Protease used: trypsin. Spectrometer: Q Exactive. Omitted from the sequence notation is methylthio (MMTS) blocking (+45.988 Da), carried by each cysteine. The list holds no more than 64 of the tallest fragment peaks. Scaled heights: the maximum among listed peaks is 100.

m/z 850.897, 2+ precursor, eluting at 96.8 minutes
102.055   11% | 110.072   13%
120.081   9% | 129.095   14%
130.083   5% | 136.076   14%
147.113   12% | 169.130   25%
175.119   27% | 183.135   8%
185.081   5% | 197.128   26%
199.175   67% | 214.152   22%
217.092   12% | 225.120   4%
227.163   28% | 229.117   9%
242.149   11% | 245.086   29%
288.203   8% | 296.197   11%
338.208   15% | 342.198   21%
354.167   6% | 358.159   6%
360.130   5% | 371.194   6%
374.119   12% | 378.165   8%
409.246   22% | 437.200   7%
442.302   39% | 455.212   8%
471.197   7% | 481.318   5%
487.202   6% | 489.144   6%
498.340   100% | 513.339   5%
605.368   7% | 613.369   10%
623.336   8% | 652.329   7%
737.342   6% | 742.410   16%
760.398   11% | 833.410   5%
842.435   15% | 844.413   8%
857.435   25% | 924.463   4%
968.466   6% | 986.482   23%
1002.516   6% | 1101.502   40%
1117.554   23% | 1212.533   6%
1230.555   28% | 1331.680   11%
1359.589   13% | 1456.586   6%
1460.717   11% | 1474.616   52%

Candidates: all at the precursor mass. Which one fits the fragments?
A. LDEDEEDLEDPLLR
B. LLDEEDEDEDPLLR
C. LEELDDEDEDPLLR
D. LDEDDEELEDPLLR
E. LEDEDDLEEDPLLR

Best fit: B

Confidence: confident
Peak annotations: 175.119 = y1+, 288.203 = y2+, 498.340 = y4+, 613.369 = y5+, 742.410 = y6+, 857.435 = y7+, 986.482 = y8+, 1101.502 = y9+, 1230.555 = y10+, 1359.589 = y11+, 1474.616 = y12+, 342.198 = b3+, 481.318 = y4-NH3+, 968.466 = y8-H2O+, 1212.533 = y10-H2O+, 358.159 = int. LDE, 374.119 = int. DEE, 455.212 = int. EDPL, 487.202 = int. LDEE, 489.144 = int. DEED, 102.055 = E immonium
Probably mixed in: QLETIDELHLEYAK (2+, m/z 851.44): 147.113 = y1+, 242.149 = b2+, 371.194 = b3+, 623.336 = y5+, 760.398 = y6+, 1117.554 = y9+, 1331.680 = y11+